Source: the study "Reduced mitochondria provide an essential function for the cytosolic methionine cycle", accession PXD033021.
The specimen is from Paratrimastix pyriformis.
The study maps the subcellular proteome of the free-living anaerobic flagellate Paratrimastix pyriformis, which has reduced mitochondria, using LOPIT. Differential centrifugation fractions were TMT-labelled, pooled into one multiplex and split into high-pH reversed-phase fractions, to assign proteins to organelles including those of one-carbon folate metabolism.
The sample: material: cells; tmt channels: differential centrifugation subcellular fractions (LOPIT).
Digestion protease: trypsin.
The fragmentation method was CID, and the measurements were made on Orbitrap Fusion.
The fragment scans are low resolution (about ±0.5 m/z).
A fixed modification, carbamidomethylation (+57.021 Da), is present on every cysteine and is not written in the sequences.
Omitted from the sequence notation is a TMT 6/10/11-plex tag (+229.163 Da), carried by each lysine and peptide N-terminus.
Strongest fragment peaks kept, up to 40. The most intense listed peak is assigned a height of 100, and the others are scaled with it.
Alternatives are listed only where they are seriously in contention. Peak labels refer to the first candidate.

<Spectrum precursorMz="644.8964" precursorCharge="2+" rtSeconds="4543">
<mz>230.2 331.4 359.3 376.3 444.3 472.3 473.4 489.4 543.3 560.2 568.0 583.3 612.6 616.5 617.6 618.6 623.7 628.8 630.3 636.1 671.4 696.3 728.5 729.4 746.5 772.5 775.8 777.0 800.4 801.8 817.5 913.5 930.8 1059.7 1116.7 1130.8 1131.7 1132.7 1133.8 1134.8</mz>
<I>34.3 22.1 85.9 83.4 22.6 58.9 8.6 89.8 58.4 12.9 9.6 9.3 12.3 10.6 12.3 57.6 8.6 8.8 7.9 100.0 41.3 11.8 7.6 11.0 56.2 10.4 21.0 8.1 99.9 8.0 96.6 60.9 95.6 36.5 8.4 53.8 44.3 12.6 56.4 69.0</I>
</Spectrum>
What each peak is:
331.4	a1
359.3	b1
376.3	y1
444.3	a2
472.3	b2
473.4	b2 M+1
489.4	y2
543.3	b3
618.6	y3
636.1	precursor-H2O 2+
671.4	b4
728.5	y4-H2O
729.4	y4-NH3
746.5	y4
772.5	a5
800.4	b5
817.5	y5
913.5	b6
Possible peptides:
- EIAQEIK (0.99)
Elemental formula: C52[13C]8H103N11[15N]2O17 | Monoisotopic mass: 1287.7804 Da | Cleavages seen: 6 of 6 | Observed mass: 1287.778 Da | Residues the ladder does not order: none